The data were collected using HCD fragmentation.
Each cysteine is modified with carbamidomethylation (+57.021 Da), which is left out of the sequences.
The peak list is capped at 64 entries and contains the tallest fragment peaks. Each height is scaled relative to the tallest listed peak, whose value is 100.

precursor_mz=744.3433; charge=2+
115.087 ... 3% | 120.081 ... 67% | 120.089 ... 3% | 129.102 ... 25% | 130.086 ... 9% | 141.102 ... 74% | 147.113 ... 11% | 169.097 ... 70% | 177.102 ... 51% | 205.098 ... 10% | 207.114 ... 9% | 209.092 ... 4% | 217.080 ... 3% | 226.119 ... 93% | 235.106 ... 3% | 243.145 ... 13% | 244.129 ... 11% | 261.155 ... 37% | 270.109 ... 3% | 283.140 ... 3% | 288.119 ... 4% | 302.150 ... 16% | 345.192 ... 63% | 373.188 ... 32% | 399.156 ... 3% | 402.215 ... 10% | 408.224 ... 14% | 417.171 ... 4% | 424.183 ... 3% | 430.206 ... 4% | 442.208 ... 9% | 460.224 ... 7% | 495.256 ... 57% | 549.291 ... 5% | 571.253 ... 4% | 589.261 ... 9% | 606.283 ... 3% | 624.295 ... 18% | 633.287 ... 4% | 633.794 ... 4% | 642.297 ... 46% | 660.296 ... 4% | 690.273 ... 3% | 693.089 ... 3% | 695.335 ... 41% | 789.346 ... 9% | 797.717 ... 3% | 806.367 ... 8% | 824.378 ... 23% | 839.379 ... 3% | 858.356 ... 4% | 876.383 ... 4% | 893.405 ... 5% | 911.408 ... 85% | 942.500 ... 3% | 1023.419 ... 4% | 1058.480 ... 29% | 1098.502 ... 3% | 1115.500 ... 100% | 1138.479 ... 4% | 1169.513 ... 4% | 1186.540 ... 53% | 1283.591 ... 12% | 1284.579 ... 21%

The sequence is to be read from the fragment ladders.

Given a precursor m/z of 744.3433 and a charge of 2+, the neutral mass equals 1486.672 Da.

With water plus a proton (19.018) as the starting point, the y ladder from the C-terminus reads:
y1 147.113: +128.095 = K
y2 261.155: +114.042 = N
y3 408.224: +147.069 = F
y4 495.256: +87.032 = S
y5 624.295: +129.039 = E
y6 695.335: +71.040 = A
y7 824.378: +129.043 = E
y8 911.408: +87.030 = S
y9 1058.480: +147.072 = F
y10 1115.500: +57.020 = G
y11 1186.540: +71.040 = A
y12 1283.591: +97.051 = P
From the final y ion to the full peptide (MH+): 204.09 = a gap (could be F + G, in either order)

From the N-terminus, the b series, with one proton (1.007) as its origin:
b2 205.098: +204.091 = a gap (could be F + G, in either order)
b3 302.150: +97.052 = P
b4 373.188: +71.038 = A
b5 430.206: +57.018 = G

The steps fix [204.091 Da]PAGFSEAESFNK, where a mass stands for residues that they leave open.

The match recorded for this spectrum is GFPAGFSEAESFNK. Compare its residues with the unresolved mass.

GF weighs 204.090, for the gap of 204.091.
The peptide's calculated mass is 1486.673 Da.

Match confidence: almost certain
Fragment annotation:
mz,ion
147.113,y1
261.155,y2
408.224,y3
495.256,y4
624.295,y5
695.335,y6
824.378,y7
911.408,y8
1058.480,y9
1115.500,y10
1186.540,y11
1283.591,y12
642.297,y12(2+)
205.098,b2
302.150,b3
373.188,b4
430.206,b5
129.102,y1-H2O
130.086,y1-NH3
243.145,y2-H2O
244.129,y2-NH3
606.283,y5-H2O
806.367,y7-H2O
893.405,y8-H2O
1169.513,y11-NH3
633.287,y12-H2O(2+)
633.794,y12-NH3(2+)
177.102,a2
345.192,a4
402.215,a5
141.102,internal PA-CO
169.097,internal PA
207.114,internal FS-CO
217.080,internal SE
226.119,internal PAG
235.106,internal FS
270.109,internal SEA-H2O
288.119,internal SEA
589.261,internal PAGFSE
120.081,imm. F